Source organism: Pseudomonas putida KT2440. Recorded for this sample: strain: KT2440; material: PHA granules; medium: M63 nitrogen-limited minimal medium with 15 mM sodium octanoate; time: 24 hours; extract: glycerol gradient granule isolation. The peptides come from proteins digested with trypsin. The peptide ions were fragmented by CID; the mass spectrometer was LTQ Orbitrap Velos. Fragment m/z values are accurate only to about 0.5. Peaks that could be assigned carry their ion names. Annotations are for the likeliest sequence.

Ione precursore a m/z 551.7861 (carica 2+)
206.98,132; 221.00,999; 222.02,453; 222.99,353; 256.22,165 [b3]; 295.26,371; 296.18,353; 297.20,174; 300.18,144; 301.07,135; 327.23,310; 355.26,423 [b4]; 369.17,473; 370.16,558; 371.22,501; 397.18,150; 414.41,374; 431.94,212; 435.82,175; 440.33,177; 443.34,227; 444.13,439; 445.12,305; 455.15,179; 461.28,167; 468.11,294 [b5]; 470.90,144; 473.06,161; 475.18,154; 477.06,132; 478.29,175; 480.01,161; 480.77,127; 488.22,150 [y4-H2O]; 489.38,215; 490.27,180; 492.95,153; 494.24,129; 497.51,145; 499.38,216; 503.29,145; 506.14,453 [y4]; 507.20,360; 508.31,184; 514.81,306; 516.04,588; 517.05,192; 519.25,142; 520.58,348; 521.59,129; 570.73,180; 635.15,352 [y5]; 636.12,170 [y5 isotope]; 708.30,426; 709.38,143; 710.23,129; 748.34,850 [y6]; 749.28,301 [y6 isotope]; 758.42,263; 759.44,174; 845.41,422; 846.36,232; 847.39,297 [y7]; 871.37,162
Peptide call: AALVLESEDR (prob. 0.99)
Modified residues: none
Elemental formula: C46H79N13O18
Calculated monoisotopic mass: 1101.5666 Da
Backbone bonds with an ion: 4 of 9
Order taken from the database: A1-L3, S7-R10